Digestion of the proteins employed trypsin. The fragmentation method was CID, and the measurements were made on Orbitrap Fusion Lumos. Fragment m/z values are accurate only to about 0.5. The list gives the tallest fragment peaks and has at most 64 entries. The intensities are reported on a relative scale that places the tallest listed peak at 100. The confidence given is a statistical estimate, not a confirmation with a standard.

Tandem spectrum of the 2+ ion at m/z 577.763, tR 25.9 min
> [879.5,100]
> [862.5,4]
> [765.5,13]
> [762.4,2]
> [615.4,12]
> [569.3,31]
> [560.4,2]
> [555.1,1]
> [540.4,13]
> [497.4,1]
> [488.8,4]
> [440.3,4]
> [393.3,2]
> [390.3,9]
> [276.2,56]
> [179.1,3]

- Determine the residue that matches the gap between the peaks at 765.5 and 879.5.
  That is a gap of 114.0, so it matches asparagine (N) (residue mass 114.0).

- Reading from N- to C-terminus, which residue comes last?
  C = cysteine.

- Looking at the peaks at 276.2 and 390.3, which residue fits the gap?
  Subtraction gives 114.1, which matches the residue mass of asparagine (N) (114.0).

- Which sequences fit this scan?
  [+229.1629]-YM[+15.9949]PQNPC[+57.0215] (prob. 0.99)

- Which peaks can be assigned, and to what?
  [(179.1, "y1"), (276.2, "y2"), (390.3, "y3"), (393.3, "b1"), (540.4, "b2"), (615.4, "y5"), (762.4, "y6"), (765.5, "b4"), (862.5, "b5-NH3"), (879.5, "b5")]

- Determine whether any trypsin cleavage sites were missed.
  No, none.